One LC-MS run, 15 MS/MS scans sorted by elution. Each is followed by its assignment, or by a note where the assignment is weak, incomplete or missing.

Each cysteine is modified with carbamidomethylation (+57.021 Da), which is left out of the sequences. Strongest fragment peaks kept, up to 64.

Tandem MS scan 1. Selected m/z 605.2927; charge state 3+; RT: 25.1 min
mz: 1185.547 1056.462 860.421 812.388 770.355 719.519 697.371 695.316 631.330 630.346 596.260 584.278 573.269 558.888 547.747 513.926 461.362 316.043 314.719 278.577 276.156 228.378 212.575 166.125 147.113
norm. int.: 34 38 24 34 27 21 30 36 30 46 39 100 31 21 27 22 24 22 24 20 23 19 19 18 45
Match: SRAPGDLDEDQPKEEK
Confidence in the match: good
Bond coverage: 7 of 15
Measured neutral mass: 1812.856 Da
Matched peaks: y1 +K at 147.113, y2 +E at 276.156, y5 +PKE at 630.346, b6 at 584.278, b7 +L at 697.371, b8 +D at 812.388, b10 +ED at 1056.462

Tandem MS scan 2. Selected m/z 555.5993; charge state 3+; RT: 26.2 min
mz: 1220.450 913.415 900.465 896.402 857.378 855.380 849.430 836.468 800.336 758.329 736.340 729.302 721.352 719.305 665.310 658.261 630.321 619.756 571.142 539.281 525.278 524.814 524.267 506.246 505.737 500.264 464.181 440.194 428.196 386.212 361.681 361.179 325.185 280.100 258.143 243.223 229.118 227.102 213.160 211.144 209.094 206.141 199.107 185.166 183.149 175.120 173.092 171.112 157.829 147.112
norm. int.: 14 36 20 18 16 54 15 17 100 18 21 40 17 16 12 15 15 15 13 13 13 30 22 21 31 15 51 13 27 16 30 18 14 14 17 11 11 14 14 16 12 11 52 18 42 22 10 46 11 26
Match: TPEPVQSAPEEESHK
Confidence in the match: fair
Measured neutral mass: 1663.776 Da
Matched peaks: y1 +K at 147.112, y6 at 758.329, y7 +P at 855.380, y7 2+ at 428.196, b2 +TP at 199.107, b5 +EPV at 524.267, b7-H2O at 721.352, a2 at 171.112, internal PVQ at 325.185

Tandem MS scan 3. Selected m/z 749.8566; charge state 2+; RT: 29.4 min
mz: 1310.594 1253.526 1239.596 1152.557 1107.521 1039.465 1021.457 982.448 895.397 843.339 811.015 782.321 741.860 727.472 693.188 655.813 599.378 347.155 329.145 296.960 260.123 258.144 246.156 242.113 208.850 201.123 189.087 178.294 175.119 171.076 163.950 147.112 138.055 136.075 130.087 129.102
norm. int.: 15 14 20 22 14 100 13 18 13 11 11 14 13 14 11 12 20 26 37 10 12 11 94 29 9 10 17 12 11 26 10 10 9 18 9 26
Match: not identified
Measured neutral mass: 1497.699 Da

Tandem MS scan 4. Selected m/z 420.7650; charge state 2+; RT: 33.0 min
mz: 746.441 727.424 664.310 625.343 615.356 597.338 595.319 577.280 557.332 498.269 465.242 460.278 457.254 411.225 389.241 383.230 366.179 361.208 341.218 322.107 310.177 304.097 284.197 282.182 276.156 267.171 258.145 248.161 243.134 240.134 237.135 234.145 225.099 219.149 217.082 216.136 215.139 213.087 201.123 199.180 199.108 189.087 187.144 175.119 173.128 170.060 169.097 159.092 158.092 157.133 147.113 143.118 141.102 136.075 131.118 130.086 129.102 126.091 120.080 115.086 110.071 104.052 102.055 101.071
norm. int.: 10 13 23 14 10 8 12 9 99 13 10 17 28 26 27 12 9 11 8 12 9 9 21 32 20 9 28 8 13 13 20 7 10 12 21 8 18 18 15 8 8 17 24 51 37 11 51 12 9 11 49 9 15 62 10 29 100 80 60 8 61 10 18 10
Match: GLIPALEK
Confidence in the match: good
Bond coverage: 5 of 7
Measured neutral mass: 839.515 Da
Matched peaks: y1 +K at 147.113, y2 +E at 276.156, y3 +L at 389.241, y4 +A at 460.278, y5 +P at 557.332, b3 +GLI at 284.197, y1-H2O at 129.102, y1-NH3 at 130.086, y2-H2O at 258.145, a2 at 143.118, internal IPA at 282.182, internal PALE at 411.225, immonium E at 102.055

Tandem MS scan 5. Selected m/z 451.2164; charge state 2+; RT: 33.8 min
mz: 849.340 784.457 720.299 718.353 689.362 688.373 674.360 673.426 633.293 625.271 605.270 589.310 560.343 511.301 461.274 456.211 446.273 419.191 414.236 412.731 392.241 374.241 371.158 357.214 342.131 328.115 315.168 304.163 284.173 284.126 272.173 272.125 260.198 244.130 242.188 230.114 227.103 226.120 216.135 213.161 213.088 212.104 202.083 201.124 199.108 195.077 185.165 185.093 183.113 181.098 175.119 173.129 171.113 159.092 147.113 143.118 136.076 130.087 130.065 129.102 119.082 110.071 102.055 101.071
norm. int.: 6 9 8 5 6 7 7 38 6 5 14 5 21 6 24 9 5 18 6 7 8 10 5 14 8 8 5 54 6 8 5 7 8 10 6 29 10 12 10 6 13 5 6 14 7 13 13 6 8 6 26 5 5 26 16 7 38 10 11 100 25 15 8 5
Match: unassigned
Measured neutral mass: 900.418 Da
Several fragments fit a peptide of similar m/z: IKDPDASKPEDWDER/4 at m/z 450.97, with y1 at 175.119, b2 at 242.188, y2 at 304.163, b3 at 357.214, y3 at 419.191, y4 at 605.270, y5 at 720.299, y6 at 849.340

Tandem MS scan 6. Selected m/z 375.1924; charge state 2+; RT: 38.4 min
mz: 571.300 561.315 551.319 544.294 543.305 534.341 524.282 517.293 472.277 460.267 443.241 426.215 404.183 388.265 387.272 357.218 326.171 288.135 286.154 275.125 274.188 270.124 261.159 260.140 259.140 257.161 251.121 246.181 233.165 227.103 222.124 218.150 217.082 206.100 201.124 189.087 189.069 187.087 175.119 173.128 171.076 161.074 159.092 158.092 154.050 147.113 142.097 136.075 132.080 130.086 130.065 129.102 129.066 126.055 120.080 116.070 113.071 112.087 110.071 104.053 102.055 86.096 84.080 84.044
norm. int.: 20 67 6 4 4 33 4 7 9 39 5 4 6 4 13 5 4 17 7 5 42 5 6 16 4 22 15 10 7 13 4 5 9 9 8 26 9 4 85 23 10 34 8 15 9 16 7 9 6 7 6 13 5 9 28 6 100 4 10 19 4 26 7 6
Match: unidentified
Measured neutral mass: 748.370 Da

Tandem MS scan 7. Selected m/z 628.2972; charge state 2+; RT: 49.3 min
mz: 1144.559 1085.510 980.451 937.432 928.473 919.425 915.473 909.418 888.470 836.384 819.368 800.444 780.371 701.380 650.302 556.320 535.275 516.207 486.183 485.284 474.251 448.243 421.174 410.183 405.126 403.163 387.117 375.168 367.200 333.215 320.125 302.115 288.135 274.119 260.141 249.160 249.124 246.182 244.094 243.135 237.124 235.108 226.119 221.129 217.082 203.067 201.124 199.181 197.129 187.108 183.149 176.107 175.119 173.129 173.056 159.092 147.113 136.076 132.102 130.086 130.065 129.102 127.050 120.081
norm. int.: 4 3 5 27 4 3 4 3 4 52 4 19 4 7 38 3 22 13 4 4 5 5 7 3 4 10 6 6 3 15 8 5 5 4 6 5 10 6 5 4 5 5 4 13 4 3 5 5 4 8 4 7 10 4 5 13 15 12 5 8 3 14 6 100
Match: none found
Measured neutral mass: 1254.580 Da

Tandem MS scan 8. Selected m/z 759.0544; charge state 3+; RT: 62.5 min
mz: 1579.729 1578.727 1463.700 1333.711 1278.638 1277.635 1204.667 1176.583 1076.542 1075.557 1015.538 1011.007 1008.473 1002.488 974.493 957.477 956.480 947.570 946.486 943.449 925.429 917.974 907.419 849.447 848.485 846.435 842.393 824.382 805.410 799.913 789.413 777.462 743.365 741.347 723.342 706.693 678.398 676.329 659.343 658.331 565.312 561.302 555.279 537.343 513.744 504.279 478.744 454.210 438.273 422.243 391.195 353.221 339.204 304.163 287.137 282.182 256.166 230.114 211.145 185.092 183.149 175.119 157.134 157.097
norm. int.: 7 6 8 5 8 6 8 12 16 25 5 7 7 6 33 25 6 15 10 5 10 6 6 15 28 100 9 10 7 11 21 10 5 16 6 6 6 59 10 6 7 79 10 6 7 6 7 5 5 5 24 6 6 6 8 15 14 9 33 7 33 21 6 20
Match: no reliable match
Measured neutral mass: 2274.141 Da

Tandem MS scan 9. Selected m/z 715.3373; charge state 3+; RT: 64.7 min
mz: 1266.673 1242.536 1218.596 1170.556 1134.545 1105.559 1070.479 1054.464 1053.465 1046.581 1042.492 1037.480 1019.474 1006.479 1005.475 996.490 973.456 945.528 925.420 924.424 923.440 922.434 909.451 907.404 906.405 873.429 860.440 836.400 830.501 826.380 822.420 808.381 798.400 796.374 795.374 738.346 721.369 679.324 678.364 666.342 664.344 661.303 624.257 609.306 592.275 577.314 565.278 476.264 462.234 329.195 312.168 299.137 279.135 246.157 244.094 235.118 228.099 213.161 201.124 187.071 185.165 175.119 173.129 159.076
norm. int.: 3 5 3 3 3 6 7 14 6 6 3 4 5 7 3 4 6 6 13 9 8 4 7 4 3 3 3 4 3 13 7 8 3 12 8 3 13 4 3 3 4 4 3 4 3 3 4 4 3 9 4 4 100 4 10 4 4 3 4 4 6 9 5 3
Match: unknown
Measured neutral mass: 2142.990 Da

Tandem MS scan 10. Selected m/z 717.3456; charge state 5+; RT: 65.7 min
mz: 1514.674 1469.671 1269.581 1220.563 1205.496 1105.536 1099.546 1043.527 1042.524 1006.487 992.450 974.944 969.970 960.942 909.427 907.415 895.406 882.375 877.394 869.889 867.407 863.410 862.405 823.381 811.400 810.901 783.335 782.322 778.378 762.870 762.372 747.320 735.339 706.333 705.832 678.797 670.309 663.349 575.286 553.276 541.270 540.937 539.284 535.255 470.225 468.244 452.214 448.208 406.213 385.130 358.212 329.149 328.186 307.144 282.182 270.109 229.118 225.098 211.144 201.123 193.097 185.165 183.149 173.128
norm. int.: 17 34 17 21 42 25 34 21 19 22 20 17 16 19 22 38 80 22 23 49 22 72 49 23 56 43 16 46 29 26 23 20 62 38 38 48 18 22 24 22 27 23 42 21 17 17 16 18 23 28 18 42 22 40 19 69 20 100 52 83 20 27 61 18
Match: no reliable match
Measured neutral mass: 3581.692 Da

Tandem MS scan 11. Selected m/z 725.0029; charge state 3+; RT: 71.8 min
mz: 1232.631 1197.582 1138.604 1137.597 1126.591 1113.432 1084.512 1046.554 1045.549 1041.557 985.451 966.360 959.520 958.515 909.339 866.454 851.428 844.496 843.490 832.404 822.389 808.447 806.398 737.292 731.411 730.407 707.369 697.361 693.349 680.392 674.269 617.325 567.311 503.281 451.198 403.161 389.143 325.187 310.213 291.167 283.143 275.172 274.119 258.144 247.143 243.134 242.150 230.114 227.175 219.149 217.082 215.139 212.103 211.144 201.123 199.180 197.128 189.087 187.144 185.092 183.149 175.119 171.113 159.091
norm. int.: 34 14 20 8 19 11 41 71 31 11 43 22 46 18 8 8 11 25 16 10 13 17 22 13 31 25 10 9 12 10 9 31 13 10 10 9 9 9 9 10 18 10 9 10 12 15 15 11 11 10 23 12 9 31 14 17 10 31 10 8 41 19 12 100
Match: unknown
Measured neutral mass: 2171.987 Da
Several fragments fit a peptide of similar m/z: SEWSDLLNDLQK/2 at m/z 724.36, with b2 at 217.082, y2 at 275.172, b3 at 403.161, y4 at 503.281, y5 at 617.325, y6 at 730.407, y7 at 843.490, y8 at 958.515, y9 at 1045.549

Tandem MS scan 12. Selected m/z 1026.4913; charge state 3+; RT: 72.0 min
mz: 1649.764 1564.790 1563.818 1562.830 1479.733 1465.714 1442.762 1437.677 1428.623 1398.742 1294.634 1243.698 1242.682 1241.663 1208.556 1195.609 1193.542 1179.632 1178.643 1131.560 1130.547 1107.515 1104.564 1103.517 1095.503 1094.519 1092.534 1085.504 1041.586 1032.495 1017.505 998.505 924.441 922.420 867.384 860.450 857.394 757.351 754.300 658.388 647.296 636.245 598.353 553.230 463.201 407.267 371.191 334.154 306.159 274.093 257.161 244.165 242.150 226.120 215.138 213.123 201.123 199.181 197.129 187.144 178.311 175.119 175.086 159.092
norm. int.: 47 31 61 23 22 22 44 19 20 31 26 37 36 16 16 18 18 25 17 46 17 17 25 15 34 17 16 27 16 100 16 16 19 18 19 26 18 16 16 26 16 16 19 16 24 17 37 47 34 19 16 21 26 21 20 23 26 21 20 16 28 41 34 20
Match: unknown
Measured neutral mass: 3076.452 Da

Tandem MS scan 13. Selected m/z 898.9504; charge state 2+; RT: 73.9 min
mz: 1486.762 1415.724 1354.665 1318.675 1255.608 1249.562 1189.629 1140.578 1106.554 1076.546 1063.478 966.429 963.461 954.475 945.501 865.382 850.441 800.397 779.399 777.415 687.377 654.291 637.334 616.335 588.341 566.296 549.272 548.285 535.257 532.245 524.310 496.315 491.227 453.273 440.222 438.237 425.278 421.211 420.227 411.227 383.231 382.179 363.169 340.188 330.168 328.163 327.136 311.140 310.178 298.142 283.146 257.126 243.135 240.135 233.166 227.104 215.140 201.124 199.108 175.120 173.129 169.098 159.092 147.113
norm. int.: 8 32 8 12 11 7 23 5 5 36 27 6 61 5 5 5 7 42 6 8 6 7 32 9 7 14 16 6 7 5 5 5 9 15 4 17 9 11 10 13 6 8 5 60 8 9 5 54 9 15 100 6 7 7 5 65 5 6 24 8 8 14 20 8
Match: unknown
Measured neutral mass: 1795.886 Da

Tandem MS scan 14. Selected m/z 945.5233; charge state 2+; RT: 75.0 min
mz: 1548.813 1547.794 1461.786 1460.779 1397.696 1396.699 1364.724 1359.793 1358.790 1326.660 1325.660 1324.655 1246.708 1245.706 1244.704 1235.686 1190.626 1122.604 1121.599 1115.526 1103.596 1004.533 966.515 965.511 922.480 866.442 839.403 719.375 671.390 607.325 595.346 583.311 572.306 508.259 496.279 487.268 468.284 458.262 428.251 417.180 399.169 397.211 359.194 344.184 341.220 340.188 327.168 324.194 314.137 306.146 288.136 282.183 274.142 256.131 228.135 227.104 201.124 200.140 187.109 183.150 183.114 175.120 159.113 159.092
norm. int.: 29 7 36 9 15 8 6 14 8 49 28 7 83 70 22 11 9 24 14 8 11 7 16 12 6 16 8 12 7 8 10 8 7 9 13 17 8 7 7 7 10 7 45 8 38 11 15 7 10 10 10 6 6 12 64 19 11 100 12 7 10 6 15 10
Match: no peptide assigned
Measured neutral mass: 1889.032 Da
Several fragments fit a peptide of similar m/z: NLISPELGVVFFNVPDK/2 at m/z 944.52, with b2 at 228.135, b3 at 341.220, y3 at 359.194, b4 at 428.251, y4 at 458.262, y5 at 572.306, y6 at 719.375, y7 at 866.442, y8 at 965.511, y10 at 1121.599, y13 at 1460.779

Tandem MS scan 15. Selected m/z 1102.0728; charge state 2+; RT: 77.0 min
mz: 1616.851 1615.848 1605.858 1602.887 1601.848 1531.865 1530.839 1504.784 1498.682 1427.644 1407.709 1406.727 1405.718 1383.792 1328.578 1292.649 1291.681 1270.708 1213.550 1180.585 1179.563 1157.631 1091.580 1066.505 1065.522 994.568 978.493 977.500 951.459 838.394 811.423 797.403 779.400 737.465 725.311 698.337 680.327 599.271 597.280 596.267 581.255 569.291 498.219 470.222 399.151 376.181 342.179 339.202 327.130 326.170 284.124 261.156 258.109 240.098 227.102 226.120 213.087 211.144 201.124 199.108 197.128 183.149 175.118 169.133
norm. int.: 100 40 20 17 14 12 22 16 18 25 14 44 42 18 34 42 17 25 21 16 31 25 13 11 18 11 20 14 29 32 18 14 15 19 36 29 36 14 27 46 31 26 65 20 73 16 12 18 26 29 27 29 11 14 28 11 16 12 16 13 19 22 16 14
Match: no confident match
Measured neutral mass: 2202.131 Da
Several fragments fit a peptide of similar m/z: VPEGDVTVILNNLLEGYDNK/2 at m/z 1101.57, with b2 at 197.128, y2 at 261.156, b3 at 326.170, y3 at 376.181, b5 at 498.219, y5 at 596.267, b7 at 698.337, y6 at 725.311, b8 at 797.403, y7 at 838.394, y9 at 1065.522, y10 at 1179.563, y11 at 1292.649, y14 at 1605.858

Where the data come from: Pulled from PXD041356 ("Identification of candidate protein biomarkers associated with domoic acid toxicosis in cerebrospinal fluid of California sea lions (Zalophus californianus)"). This sample is of Zalophus californianus origin. The sample: material: cerebrospinal fluid; setting: stranded animals in rehabilitation, collected post-mortem. Digestion of the proteins employed trypsin. Run on Orbitrap Fusion Lumos.